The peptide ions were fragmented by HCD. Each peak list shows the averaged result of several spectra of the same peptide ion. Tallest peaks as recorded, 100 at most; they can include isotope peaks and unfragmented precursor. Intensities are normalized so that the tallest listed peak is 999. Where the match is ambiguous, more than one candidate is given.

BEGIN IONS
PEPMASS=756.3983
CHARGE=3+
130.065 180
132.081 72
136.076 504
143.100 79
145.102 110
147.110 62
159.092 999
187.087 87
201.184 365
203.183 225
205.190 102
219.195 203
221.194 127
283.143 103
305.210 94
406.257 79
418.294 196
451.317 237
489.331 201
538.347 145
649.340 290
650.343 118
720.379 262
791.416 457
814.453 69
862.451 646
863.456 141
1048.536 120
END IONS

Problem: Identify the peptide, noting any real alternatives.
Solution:
* [iTRAQ8plex]-TQDAAAWLEYFESK[iTRAQ8plex], probability 0.99

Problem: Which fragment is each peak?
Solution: 136.08 [imm Y] | 159.09 [imm W] | 305.21 [intact tag] | 406.26 [b(1)] | 451.32 [y(1)] | 538.35 [y(2)] | 649.34 [b(3)] | 650.34 [b(3) isotope] | 720.38 [b(4)] | 791.42 [b(5)] | 814.45 [y(4)] | 862.45 [b(6)] | 863.46 [b(6) isotope] | 1048.54 [b(7)]

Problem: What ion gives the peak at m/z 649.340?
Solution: The ion observed at m/z 649.340 is b(3). It represents the first 3 residues (TQD), charge 1+.

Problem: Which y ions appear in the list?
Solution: y1, y2 and y4.

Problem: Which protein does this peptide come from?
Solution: Protein REDUCED CHLOROPLAST COVERAGE 2 (REC2, F4JKH6), residues 1101 to 1114 (not unique: other genes encoding it, 1).